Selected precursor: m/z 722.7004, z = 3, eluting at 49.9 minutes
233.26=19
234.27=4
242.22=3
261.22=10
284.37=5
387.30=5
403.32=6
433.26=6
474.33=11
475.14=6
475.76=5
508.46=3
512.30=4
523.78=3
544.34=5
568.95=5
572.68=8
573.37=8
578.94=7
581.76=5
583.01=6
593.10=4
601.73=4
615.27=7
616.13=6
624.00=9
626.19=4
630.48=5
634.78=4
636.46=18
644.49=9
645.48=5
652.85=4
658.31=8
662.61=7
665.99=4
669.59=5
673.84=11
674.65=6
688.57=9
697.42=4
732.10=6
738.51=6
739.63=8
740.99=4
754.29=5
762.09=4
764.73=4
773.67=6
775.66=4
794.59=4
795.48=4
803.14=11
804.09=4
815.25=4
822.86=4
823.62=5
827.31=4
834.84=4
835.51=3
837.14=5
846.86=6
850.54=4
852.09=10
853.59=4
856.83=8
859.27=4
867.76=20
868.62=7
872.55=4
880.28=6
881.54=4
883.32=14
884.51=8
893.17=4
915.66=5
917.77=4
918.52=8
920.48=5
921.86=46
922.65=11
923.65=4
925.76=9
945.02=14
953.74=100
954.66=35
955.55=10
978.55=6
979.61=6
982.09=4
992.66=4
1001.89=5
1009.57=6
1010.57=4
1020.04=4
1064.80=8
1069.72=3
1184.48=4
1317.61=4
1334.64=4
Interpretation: FLGDEETVRKAM[+15.9949]EAVAAQGK
Certainty: almost certain
PTMs: oxidation on M12 | Molecular formula: C92H152N26O32S | Monoisotopic mass: 2165.0787 Da | Precursor mass error: +0.3 ppm | Cleavages seen: 9 of 19 | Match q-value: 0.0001 | Neutral mass: 2165.079 Da | Stretches of unproven order: G3-D4, E6-A11, M12-E13, A17-K20
Assignments:
| m/z | ion |
|---|---|
| 233.26 | a2 |
| 261.22 | b2 |
| 403.32 | y4 |
| 433.26 | b4 |
| 474.33 | y5 |
| 573.37 | y6 |
| 624.00 | b11^2 |
| 636.46 | y18^3 |
| 644.49 | y7 |
| 673.84 | y19^3 |
| 803.14 | y15^2 |
| 867.76 | y16^2 |
| 920.48 | y9 |
| 953.74 | y18^2 |

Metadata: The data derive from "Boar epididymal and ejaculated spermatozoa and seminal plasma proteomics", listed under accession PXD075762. The specimen is from Sus scrofa domesticus. Recorded for this sample: strain: Pietrain; material: epididymal spermatozoa; health: mature fertile; fraction: gel band 14; extract: SDS extraction, SDS-PAGE in-gel tryptic digest. The digest was prepared with trypsin. MS instrument: LTQ Orbitrap Velos | fragmentation: CID. MS2 resolution: low (0.5 m/z tolerance).